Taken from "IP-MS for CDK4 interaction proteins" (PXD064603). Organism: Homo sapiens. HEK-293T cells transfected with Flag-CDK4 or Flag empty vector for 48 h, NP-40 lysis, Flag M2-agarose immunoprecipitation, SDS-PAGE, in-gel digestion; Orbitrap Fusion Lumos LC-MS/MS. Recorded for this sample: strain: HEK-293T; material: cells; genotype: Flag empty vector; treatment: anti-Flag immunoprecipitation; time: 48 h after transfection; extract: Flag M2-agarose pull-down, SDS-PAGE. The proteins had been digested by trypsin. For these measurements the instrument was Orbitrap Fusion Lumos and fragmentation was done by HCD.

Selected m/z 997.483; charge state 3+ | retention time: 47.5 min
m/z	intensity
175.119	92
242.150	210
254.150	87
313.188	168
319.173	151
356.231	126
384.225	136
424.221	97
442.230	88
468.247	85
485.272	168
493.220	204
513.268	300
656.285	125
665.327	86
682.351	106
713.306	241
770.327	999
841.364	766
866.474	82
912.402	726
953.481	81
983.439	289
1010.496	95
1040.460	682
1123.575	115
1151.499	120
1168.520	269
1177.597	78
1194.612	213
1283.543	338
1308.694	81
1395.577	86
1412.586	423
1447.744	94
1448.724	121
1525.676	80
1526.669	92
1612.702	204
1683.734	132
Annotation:
mz,ion
175.119,y1 +R
319.173,y3 +GS
493.220,y4 +C(pam)
656.285,y5 +Y
713.306,y6 +G
770.327,y7 +G
841.364,y8 +A
912.402,y9 +A
983.439,y10 +A
1040.460,y11 +G
1168.520,y12 +Q
1283.543,y13 +D
1412.586,y14 +E
1525.676,y15 +I
1612.702,y16 +S
1683.734,y17 +A
242.150,b3 +GLA
313.188,b4 +A
384.225,b5 +A
513.268,b6 +E
1010.496,b12
1123.575,b13 +L
1194.612,b14 +A
1151.499,y12-NH3
1177.597,b14-NH3
1447.744,b17-H2O
356.231,a5
485.272,a6
1526.669,y15 isotope
Candidate sequences:
1) GLAAAEPTANGGLALASIEDQGAAAGGYC(pam)GSR, 90%
Molecular formula: C124H200N38O46S | Calculated mass: 2989.4200 Da | Share of listed intensity explained: 88% | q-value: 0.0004 | Organism: Homo sapiens | Neutral mass: 2989.427 Da | Order taken from the database: G1-A3, P7-G12, G30-S31